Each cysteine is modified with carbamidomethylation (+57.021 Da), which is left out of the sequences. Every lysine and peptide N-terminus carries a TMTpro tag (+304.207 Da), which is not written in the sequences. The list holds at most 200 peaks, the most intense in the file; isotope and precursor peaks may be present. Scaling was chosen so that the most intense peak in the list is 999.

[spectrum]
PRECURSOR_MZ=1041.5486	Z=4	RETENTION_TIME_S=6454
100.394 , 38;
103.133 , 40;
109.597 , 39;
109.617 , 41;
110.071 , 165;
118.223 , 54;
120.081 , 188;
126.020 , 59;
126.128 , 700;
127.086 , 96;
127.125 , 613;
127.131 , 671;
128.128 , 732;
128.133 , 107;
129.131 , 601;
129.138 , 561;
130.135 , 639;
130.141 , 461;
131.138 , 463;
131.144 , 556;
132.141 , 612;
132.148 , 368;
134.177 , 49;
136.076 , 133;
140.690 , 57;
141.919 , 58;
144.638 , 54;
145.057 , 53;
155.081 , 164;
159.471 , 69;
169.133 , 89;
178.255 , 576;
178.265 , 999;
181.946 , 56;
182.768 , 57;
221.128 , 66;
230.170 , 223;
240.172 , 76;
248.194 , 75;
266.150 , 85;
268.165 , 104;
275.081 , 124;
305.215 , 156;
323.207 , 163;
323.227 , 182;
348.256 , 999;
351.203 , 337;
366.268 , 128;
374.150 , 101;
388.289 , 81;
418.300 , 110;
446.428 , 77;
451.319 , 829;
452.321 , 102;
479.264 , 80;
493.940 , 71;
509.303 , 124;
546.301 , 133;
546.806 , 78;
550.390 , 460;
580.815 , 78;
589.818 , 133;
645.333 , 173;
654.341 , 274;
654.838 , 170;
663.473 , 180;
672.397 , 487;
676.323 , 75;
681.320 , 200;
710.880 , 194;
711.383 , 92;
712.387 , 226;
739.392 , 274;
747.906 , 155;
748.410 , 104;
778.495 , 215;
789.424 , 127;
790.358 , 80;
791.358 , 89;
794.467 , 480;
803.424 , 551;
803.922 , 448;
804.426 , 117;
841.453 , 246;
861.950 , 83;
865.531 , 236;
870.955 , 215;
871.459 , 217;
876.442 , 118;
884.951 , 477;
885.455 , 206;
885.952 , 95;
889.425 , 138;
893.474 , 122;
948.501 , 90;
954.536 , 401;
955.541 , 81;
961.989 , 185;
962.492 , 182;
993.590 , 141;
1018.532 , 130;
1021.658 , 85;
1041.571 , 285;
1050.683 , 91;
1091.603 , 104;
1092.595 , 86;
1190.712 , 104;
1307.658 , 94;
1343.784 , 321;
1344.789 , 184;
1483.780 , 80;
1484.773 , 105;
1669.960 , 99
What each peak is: 451.319 is y1; 550.390 is y2; 663.473 is y3; 778.495 is y4; 865.531 is y5; 993.590 is y6; 1343.784 is y10; 672.397 is y10++; 509.303 is b2; 841.453 is b5; 954.536 is b6; 1091.603 is b7; 546.301 is b7++; 589.818 is b8++; 1307.658 is b9; 654.341 is b9++; 710.880 is b10++; 739.392 is b11++; 803.424 is b12++; 884.951 is b13++; 961.989 is b15++; 1018.532 is b16++; 580.815 is b8-H2O++; 645.333 is b9-H2O++; 876.442 is b13-NH3++; 127.086 is internal PG-CO; 155.081 is internal PG; 268.165 is internal PGI; 275.081 is internal CN; 351.203 is internal PGPV; 374.150 is internal CNV; 479.264 is internal PGPVQ; 110.071 is H immonium; 120.081 is F immonium; 136.076 is Y immonium; 305.215 is whole tag; 126.128 is reporter; 127.125 is reporter; 127.131 is reporter; 128.128 is reporter; 128.133 is reporter; 129.131 is reporter; 129.138 is reporter; 130.135 is reporter; 130.141 is reporter; 131.138 is reporter; 131.144 is reporter; 132.141 is reporter; 132.148 is reporter; 452.321 is y1 13C; 546.806 is b7++ 13C; 654.838 is b9++ 13C; 711.383 is b10++ 13C; 803.922 is b12++ 13C; 804.426 is b12++ 13C2; 885.455 is b13++ 13C; 885.952 is b13++ 13C2; 955.541 is b6 13C; 962.492 is b15++ 13C; 1344.789 is y10 13C
Proposed peptide: GFFNALHSELGQYPGITFCNVYPGPVQSDIVK
Confidence: 0.99
Calculated monoisotopic mass: 4162.1483 Da
Mass error: +4.1 ppm
Bond coverage: 19 of 31
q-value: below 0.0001
Measured neutral mass: 4162.165 Da
Order not fixed by the main ion series: G1-F2, F3-A5, P14-G15, T17-Y22, P23-V26

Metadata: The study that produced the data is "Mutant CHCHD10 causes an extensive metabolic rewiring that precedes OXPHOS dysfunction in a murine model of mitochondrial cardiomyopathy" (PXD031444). Sample from Mus musculus. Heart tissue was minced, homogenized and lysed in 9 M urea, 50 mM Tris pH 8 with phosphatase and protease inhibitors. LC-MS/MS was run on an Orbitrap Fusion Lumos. Conditions of this sample: material: heart. Digestion enzyme: trypsin. Measured on Orbitrap Fusion Lumos (HCD).